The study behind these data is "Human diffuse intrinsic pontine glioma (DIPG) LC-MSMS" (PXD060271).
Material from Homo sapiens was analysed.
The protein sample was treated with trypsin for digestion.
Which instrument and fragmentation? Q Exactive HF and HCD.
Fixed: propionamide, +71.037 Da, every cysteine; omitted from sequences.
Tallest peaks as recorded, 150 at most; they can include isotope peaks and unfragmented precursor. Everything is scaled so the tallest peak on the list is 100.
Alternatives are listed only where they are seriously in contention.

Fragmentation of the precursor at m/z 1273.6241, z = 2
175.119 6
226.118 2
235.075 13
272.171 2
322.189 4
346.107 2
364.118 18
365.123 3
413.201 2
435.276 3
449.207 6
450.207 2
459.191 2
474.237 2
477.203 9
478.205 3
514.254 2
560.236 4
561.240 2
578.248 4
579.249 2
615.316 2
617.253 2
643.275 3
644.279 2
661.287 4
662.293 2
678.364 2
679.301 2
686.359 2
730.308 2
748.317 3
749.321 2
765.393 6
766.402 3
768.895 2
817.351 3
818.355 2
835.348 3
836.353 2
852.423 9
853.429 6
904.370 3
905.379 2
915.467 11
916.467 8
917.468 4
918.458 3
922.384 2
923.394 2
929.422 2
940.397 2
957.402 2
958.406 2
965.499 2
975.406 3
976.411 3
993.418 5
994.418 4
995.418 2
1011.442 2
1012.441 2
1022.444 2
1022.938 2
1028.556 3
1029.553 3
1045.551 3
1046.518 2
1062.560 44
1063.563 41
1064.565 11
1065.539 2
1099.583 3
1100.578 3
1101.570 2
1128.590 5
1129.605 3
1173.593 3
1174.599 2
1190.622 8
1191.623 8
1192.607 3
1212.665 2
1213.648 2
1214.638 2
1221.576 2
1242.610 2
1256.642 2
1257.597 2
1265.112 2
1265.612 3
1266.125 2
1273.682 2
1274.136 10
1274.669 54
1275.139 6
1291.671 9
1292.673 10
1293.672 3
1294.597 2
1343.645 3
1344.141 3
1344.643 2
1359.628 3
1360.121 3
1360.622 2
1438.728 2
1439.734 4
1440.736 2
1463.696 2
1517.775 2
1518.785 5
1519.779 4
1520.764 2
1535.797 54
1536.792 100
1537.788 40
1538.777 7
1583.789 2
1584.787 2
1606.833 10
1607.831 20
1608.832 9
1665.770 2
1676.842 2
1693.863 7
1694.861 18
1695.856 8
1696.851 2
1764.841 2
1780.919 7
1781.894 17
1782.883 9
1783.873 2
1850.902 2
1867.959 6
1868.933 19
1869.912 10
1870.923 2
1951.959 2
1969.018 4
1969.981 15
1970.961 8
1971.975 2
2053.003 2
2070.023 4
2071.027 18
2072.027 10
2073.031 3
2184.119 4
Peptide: M(+15.99)SEITTSSSAPFTQPLSSNEIFR
Chance of being right: 0.90
Modified residues: oxidation on M1
Molecular formula: C109H172N28O40S
Calculated monoisotopic mass: 2545.2006 Da
Backbone bonds with an ion: 19 of 22
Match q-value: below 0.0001
Source protein: DNA-directed RNA polymerase III subunit RPC3 (POLR3C, Q9BUI4)
Residues: 273-295
Protein's organism: Homo sapiens
Precursor neutral mass: 2545.234 Da
Ions assigned:
1536.792,y13+ isotope
1535.797,y13+
1062.560,y9+
1063.563,y9+ isotope
1537.788,y13+ 2nd isotope
364.118,b3+
235.075,b2+
1064.565,y9+ 2nd isotope
1292.673,y11+ isotope
1606.833,y14+
1291.671,y11+
852.423,y7+
477.203,b4+
1191.623,y10+ isotope
1190.622,y10+
1693.863,y15+
765.393,y6+
853.429,y7+ isotope
449.207,a4+
175.119,y1+
1518.785,y13-NH3+
993.418,b10-H2O+
578.248,b5+
560.236,b5-H2O+
1519.779,y13-NH3+ isotope
2070.023,y19+
994.418,b10-H2O+ isotope
322.189,y2+
661.287,b6-H2O+
365.123,b3+ isotope
1265.612,prec-NH3++ isotope
766.402,y6+ isotope
1173.593,y10-NH3+
478.205,b4+ isotope
835.348,b8-H2O+
748.317,b7-H2O+
435.276,y3+
1293.672,y11+ 2nd isotope
678.364,y5+
1174.599,y10-NH3+ isotope
662.293,b6-H2O+ isotope
474.237,internal-PFTQ
1517.775,y13-H2O+
1011.442,b10+
922.384,b9-H2O+
940.397,b9+
995.418,b10-H2O+ 2nd isotope
2053.003,y19-NH3+
561.240,b5-H2O+ isotope
346.107,b3-H2O+
1951.959,y18-NH3+
1676.842,y15-NH3+
459.191,b4-H2O+
450.207,a4+ isotope
1265.112,prec-NH3++
749.321,b7-H2O+ isotope
923.394,b9-H2O+ isotope
1438.728,y12+
514.254,b5-CH4SO+
679.301,b6+
836.353,b8-H2O+ isotope
1012.441,b10+ isotope
579.249,b5+ isotope
226.118,internal-QP
965.499,y8+
1850.902,y17-NH3+